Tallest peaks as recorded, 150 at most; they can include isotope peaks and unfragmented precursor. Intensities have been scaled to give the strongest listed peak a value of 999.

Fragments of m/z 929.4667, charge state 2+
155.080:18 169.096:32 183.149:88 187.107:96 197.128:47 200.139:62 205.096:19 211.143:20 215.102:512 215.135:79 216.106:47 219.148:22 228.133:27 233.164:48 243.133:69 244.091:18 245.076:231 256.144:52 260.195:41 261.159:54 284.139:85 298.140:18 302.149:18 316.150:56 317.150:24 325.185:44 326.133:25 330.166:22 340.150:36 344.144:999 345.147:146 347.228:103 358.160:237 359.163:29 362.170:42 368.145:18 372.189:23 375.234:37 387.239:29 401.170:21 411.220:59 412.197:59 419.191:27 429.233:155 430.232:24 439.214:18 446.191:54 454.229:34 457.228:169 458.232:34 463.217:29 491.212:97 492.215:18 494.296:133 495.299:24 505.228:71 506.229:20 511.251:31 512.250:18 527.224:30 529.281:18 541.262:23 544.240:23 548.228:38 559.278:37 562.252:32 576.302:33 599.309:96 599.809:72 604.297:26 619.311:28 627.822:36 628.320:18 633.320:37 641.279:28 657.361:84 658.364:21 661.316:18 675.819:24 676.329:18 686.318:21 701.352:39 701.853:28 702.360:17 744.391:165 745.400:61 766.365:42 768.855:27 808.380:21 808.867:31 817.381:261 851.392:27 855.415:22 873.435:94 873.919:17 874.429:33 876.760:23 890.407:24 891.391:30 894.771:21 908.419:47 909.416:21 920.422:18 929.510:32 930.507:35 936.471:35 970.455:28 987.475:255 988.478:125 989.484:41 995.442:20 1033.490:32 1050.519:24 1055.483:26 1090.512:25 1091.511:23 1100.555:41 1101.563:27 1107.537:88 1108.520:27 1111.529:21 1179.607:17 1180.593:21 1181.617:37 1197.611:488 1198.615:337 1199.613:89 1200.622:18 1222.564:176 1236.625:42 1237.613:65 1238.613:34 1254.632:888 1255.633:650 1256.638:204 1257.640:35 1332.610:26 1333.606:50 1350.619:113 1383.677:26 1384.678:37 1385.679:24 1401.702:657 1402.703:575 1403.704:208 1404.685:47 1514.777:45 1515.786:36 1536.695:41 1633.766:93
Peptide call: VDEIFGPINESYFSIK
Assignment confidence: 99%
Close rivals: none found
Modified residues: none | Chemical formula: C87H128N18O27 | Calculated monoisotopic mass: 1856.9196 Da | Precursor mass error: -0.4 ppm | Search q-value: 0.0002 | From protein: H/ACA ribonucleoprotein complex subunit (LOC104217258, A0A1U7VCI1) | Order not shown by the fragments: V1-D2, I15-K16
Assigned peaks: 155.080 [internal GP], 183.149 [internal PI-CO], 187.107 [a2], 200.139 [internal IN-CO], 205.096 [internal FG], 211.143 [internal PI], 215.102 [b2], 216.106 [b2 isotope], 228.133 [internal IN], 233.164 [internal IF-CO], 243.133 [internal EI], 244.091 [internal NE], 245.076 [internal DE], 260.195 [y2], 261.159 [internal IF], 302.149 [internal FGP], 316.150 [a3], 317.150 [a3 isotope], 325.185 [internal PIN], 326.133 [b3-H2O], 340.150 [internal DEI-H2O], 344.144 [b3], 345.147 [b3 isotope], 347.228 [y3], 358.160 [internal DEI], 359.163 [internal DEI isotope], 429.233 [a4], 439.214 [b4-H2O], 454.229 [internal PINE], 457.228 [b4], 458.232 [b4 isotope], 494.296 [y4], 495.299 [y4 isotope], 505.228 [internal DEIF], 506.229 [internal DEIF isotope], 511.251 [internal YFSI], 512.250 [internal YFSI isotope], 541.262 [internal PINES], 576.302 [a5], 599.309 [y10(2+)], 599.809 [y10(2+) isotope], 604.297 [b5], 619.311 [y11-NH3(2+)], 627.822 [y11(2+)], 628.320 [y11(2+) isotope], 633.320 [a6], 657.361 [y5], 658.364 [y5 isotope], 661.316 [b6], 701.352 [y12(2+)], 701.853 [y12(2+) isotope], 702.360 [y12(2+) 2nd isotope], 744.391 [y6], 745.400 [y6 isotope], 855.415 [y7-H2O], 873.435 [y7], 970.455 [y8-NH3], 987.475 [y8], 988.478 [y8 isotope], 989.484 [y8 2nd isotope], 1100.555 [y9], 1101.563 [y9 isotope], 1179.607 [y10-H2O], 1180.593 [y10-NH3], 1197.611 [y10], 1198.615 [y10 isotope], 1199.613 [y10 2nd isotope], 1200.622 [y10 3rd isotope], 1236.625 [y11-H2O], 1237.613 [y11-NH3], 1238.613 [y11-NH3 isotope], 1254.632 [y11], 1255.633 [y11 isotope], 1256.638 [y11 2nd isotope], 1257.640 [y11 3rd isotope], 1384.678 [y12-NH3], 1385.679 [y12-NH3 isotope], 1401.702 [y12], 1402.703 [y12 isotope], 1403.704 [y12 2nd isotope], 1514.777 [y13], 1515.786 [y13 isotope]

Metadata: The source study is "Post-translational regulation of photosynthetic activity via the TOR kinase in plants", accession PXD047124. Species sampled: Nicotiana benthamiana. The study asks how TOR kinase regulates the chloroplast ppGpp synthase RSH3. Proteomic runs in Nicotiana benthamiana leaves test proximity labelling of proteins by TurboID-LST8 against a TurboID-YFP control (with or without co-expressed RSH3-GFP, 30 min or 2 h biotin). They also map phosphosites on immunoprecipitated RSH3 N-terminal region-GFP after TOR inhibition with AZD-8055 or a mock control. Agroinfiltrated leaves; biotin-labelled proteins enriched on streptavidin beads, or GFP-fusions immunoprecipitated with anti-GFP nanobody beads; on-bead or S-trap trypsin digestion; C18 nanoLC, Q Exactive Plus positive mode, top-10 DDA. Experimental condition: material: leaf. Proteolysis was carried out with trypsin. For these spectra the fragmentation method was HCD.